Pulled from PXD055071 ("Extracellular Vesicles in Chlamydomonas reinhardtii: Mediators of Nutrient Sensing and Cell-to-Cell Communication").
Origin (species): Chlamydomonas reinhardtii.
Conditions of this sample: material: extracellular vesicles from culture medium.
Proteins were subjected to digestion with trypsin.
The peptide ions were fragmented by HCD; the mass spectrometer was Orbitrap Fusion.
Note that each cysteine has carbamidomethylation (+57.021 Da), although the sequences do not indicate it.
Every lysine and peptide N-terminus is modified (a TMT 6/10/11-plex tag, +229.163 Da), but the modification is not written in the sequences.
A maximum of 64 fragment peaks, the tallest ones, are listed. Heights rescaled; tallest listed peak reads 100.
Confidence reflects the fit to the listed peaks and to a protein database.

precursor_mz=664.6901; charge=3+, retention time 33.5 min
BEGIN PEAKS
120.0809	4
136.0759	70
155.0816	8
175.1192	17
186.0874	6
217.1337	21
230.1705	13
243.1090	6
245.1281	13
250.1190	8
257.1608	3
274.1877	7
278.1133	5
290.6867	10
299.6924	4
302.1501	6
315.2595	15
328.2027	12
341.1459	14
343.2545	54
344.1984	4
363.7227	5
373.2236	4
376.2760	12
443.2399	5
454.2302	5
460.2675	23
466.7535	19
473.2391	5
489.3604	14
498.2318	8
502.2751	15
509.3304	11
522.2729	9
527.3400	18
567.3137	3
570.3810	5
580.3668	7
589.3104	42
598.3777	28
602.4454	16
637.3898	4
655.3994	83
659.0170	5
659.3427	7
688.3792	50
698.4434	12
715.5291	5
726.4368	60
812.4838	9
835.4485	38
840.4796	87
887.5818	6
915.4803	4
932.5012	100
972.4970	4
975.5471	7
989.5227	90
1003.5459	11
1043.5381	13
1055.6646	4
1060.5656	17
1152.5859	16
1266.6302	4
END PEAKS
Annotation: 175.1192 = y1, 274.1877 = y2, 460.2675 = y3, 589.3104 = y4, 688.3792 = y5, 835.4485 = y6, 932.5012 = y7, 466.7535 = y7²⁺, 989.5227 = y8, 1152.5859 = y9, 1266.6302 = y10, 343.2545 = b1, 527.3400 = b3, 598.3777 = b4, 655.3994 = b5, 726.4368 = b6, 840.4796 = b7, 1003.5459 = b8, 1060.5656 = b9, 257.1608 = y2-NH3, 443.2399 = y3-NH3, 915.4803 = y7-NH3, 972.4970 = y8-NH3, 509.3304 = b3-H2O, 580.3668 = b4-H2O, 637.3898 = b5-H2O, 1043.5381 = b9-NH3, 315.2595 = a1, 570.3810 = a4, 698.4434 = a6, 812.4838 = a7, 975.5471 = a8, 659.0170 = precursor-NH3³⁺, 155.0816 = internal GP, 186.0874 = internal AN, 217.1337 = internal PF-CO, 243.1090 = internal GAN, 245.1281 = internal PF, 250.1190 = internal NY-CO, 278.1133 = internal NY, 302.1501 = internal GPF, 344.1984 = internal PFV, 473.2391 = internal PFVE, 498.2318 = internal PSAGAN, 120.0809 = imm F, 136.0759 = imm Y, 230.1705 = cleaved tag
Top hit: IPSAGANYGPFVEWVR
Confidence: firm
Chemical formula: C91[13C]4H139N22[15N]O24
Precursor mass error: +0.8 ppm
Share of listed intensity explained: 88%
Bonds covered: 14 of 15
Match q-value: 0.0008
Taxon: Chlamydomonas reinhardtii
Neutral mass: 1991.048 Da